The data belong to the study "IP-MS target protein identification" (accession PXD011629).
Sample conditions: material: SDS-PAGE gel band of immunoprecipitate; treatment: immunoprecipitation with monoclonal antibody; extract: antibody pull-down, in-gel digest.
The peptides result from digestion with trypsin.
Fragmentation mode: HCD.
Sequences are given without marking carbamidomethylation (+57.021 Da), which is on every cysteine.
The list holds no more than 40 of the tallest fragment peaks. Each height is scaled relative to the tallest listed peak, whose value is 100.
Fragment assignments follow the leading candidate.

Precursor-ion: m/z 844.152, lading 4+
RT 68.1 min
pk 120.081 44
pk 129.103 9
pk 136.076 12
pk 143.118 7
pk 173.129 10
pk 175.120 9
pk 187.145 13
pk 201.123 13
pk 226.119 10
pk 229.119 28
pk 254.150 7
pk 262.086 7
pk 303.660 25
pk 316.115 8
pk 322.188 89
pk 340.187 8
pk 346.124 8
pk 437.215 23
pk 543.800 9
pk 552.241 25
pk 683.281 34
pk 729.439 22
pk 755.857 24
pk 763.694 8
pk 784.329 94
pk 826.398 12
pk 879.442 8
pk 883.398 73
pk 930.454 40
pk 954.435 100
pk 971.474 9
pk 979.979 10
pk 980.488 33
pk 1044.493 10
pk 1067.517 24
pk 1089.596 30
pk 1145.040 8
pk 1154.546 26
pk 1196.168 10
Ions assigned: imm F 120.08 | b2^2+ 129.10 | internal SL-CO 173.13 | y1 175.12 | internal SL 201.12 | internal DL 229.12 | internal M(ox)N 262.09 | internal DAE 316.12 | y2 322.19 | internal DET 346.12 | y3 437.22 | b9^2+ 543.80 | y4 552.24 | y5 683.28 | b6 729.44 | y6 784.33 | y7 883.40 | b16^2+ 930.45 | y8 954.44 | b17-NH3^2+ 971.47 | b17^2+ 979.98 | b18-H2O^2+ 1044.49 | y9 1067.52 | b20-H2O^2+ 1145.04 | y10 1154.55
Likeliest peptide: KKMDLIDLEDETIDAEVM(ox)NSLAVTMDDFR 98%
Calculated mass: 3372.5775 Da
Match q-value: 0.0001
Residues whose order the peaks leave open: M3-I6, D7-E9, D10-E16, M18-N19